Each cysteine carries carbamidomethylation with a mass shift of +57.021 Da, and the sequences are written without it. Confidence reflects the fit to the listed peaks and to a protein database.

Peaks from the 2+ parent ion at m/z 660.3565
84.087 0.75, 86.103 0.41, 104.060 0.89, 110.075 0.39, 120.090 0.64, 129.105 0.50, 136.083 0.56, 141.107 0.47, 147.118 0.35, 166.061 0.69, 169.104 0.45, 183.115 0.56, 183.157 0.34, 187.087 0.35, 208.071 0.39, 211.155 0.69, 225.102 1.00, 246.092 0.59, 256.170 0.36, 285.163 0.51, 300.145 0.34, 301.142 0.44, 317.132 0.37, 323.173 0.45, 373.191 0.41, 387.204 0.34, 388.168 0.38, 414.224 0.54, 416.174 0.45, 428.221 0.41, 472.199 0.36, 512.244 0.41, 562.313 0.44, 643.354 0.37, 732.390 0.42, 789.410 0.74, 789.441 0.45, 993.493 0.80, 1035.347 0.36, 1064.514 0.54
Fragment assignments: 147.12 y1+; 562.31 y6+; 732.39 y8+; 789.44 y9+; 993.49 y11+; 1064.51 y12+; 256.17 b3+; 129.11 a2+
Possible identities:
* VGVAGFGGLGGMAVK | probable, 90%
Calculated mass: 1318.7067 Da
Error: -6.3 ppm
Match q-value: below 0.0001
Residues whose order the peaks leave open: V1-V3, G5-F6, G8-L9, G10-V14

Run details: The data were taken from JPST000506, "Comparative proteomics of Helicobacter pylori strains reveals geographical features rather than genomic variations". The sample: organism: Helicobacter pylori. The proteins were cleaved with trypsin.